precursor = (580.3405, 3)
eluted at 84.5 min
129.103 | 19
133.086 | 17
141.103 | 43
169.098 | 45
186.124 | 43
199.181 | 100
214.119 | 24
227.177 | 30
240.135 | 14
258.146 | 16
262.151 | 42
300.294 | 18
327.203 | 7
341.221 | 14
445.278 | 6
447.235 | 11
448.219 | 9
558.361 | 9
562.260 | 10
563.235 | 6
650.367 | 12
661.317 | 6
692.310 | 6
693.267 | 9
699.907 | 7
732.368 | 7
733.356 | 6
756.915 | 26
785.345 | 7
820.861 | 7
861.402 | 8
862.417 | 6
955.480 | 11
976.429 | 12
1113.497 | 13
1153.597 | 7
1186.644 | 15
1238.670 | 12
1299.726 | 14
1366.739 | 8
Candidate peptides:
- LINVIDELRDIGLQK	90%
Modifications: none
Mass error: +0.5 ppm
Backbone bonds with an ion: 6 of 14
Protein: Dynamin-like protein (PF3D7_1145400, Q8IHR4)
What each peak is:
y1-H2O 129.103
a2 199.181
b2 227.177
y2-NH3 258.146
int INV 327.203
b3 341.221
y4 445.278
y5 558.361
y11++ 650.367
y12++ 699.907
y13++ 756.915
y10 1186.644
y11 1299.726

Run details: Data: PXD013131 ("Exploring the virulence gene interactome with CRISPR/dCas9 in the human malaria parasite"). The biological source of the sample is Plasmodium falciparum 3D7. Sample conditions: strain: 3D7. The digesting enzyme was trypsin. Peptides were fragmented with HCD and the spectra were recorded on Q Exactive HF-X.